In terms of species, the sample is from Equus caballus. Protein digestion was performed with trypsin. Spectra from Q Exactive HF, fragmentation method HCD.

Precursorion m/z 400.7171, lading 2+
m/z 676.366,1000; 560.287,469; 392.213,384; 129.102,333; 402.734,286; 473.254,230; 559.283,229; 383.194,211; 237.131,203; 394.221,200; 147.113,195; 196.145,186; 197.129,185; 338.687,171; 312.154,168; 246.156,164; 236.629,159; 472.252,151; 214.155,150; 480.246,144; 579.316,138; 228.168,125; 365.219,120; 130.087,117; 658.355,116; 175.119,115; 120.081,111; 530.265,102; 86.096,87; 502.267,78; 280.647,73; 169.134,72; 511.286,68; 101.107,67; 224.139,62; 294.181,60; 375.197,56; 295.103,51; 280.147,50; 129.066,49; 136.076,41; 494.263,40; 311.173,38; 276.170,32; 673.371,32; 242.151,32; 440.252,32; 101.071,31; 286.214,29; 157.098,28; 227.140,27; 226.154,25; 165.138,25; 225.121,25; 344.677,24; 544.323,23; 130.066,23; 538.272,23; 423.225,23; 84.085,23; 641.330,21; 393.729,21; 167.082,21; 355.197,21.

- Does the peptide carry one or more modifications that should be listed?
  No.

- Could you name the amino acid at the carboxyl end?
  It is arginine (R).

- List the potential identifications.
  QISPEAR
Estimated confidence: almost certain
Lower-ranked matches: -

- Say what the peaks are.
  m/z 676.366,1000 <?>; 560.287,469 <?>; 392.213,384 <?>; 129.102,333 <?>; 402.734,286 <?>; 473.254,230 <?>; 559.283,229 <y5>; 383.194,211 <?>; 237.131,203 <?>; 394.221,200 <?>; 147.113,195 <?>; 196.145,186 <?>; 197.129,185 <?>; 338.687,171 <?>; 312.154,168 <b3-NH3>; 246.156,164 <y2>; 236.629,159 <y4^2>; 472.252,151 <y4>; 214.155,150 <a2>; 480.246,144 <?>; 579.316,138 <?>; 228.168,125 <?>; 365.219,120 <?>; 130.087,117 <?>; 658.355,116 <?>; 175.119,115 <y1>; 120.081,111 <?>; 530.265,102 <?>; 86.096,87 <Imm-L/I>; 502.267,78 <?>; 280.647,73 <?>; 169.134,72 <?>; 511.286,68 <?>; 101.107,67 <?>; 224.139,62 <b2-H2O>; 294.181,60 <?>; 375.197,56 <y3>; 295.103,51 <?>; 280.147,50 <y5^2>; 129.066,49 <?>; 136.076,41 <?>; 494.263,40 <?>; 311.173,38 <b3-H2O>; 276.170,32 <?>; 673.371,32 <?>; 242.151,32 <b2>; 440.252,32 <?>; 101.071,31 <a1>; 286.214,29 <?>; 157.098,28 <?>; 227.140,27 <?>; 226.154,25 <?>; 165.138,25 <?>; 225.121,25 <b2-NH3>; 344.677,24 <?>; 544.323,23 <?>; 130.066,23 <?>; 538.272,23 <?>; 423.225,23 <?>; 84.085,23 <?>; 641.330,21 <?>; 393.729,21 <?>; 167.082,21 <?>; 355.197,21 <?>.

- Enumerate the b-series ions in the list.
  b2.

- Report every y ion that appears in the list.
  y1, y2, y3, y4 and y5.

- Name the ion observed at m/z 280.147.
  Peak at m/z 280.147, assigned y5^2: the last 5 residues (SPEAR), charge 2+.